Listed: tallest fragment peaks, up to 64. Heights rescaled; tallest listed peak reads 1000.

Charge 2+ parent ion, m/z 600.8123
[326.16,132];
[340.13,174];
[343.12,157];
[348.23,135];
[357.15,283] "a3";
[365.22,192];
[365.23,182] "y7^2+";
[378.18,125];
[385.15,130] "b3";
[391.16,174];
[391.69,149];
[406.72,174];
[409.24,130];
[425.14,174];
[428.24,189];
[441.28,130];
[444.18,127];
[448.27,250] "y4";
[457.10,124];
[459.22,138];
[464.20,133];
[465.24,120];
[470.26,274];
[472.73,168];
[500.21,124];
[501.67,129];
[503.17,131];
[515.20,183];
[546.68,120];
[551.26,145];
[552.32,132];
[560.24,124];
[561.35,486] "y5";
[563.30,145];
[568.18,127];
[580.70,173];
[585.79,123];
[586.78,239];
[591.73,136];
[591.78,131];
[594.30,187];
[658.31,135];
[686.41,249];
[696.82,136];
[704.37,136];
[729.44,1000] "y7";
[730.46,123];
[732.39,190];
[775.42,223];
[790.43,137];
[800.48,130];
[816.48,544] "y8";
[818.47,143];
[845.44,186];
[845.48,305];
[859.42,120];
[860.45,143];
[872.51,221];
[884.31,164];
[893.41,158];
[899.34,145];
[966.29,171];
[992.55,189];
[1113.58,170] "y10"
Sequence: SQ[Ammonia-loss]WSPALTISK
Assignment confidence: low

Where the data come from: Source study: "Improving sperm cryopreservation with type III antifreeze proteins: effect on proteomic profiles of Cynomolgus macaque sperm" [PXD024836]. Recorded for this sample: organism: Macaca fascicularis; material: sperm. Digestion of the proteins employed trypsin. These spectra were measured on timsTOF Pro.